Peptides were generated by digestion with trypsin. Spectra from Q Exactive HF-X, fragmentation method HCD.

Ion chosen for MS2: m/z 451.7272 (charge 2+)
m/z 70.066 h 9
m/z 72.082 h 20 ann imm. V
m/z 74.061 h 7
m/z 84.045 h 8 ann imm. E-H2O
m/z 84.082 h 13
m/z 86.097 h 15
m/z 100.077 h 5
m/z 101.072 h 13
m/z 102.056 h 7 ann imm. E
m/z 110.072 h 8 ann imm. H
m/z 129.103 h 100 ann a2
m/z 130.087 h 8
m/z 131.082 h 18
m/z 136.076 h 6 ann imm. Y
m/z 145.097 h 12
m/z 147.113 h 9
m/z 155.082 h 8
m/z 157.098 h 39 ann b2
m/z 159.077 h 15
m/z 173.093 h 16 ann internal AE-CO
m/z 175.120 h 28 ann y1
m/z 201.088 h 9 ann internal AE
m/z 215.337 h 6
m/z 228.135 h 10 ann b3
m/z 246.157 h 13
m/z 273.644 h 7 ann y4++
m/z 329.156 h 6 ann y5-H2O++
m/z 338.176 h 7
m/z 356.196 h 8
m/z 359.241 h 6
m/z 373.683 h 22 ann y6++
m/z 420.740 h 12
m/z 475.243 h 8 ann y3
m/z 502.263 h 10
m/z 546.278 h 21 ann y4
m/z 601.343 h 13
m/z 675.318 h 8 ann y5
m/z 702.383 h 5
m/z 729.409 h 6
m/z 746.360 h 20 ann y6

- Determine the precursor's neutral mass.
  Result 901.440 Da; calc: (m/z − 1.00728) × 2.

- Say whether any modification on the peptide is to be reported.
  Negative.

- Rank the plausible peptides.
  GVAEAHYR, near certain

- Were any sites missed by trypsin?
  None present.